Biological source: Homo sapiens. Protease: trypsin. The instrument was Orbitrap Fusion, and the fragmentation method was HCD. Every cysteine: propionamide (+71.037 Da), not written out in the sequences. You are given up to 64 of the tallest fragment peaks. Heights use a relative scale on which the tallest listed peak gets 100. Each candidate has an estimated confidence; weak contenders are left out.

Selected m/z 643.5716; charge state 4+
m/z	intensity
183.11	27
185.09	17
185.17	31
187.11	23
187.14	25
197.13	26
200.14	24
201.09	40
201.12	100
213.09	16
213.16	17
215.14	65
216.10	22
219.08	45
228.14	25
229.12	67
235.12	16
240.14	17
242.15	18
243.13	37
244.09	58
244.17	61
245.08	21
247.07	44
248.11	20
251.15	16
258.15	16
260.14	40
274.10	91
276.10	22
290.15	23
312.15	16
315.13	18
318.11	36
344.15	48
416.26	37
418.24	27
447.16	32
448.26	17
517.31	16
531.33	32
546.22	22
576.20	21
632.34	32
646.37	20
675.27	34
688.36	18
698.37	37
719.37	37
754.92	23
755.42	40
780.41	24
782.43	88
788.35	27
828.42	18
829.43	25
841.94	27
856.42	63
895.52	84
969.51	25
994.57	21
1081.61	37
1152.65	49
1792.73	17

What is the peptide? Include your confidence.
VEDMAELTCLNEASVLHNLKDR (almost certain, 99%)

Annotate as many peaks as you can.
201.12 [a2+]; 229.12 [b2+]; 240.14 [int. ASV-H2O]; 258.15 [int. ASV]; 290.15 [y2+]; 315.13 [int. NEA]; 318.11 [int. DMA]; 344.15 [b3+]; 418.24 [y3+]; 447.16 [int. EDMA]; 448.26 [y7++]; 531.33 [y4+]; 546.22 [b5+]; 632.34 [y11-H2O++]; 675.27 [b6+]; 698.37 [y12++]; 754.92 [y13++]; 755.42 [y13++ isotope]; 782.43 [y6+]; 788.35 [b7+]; 841.94 [y14++]; 895.52 [y7+]; 994.57 [y8+]; 1081.61 [y9+]; 1152.65 [y10+]

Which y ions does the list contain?
y2, y3, y4, y6, y7, y8, y9, y10, y12, y13 and y14.

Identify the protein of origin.
Myosin-10 (MYH10, P35580), residues 87 to 108.

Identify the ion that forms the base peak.
Peak at m/z 201.12, assigned a2+: the first 2 residues (VE), charge 1+, minus CO.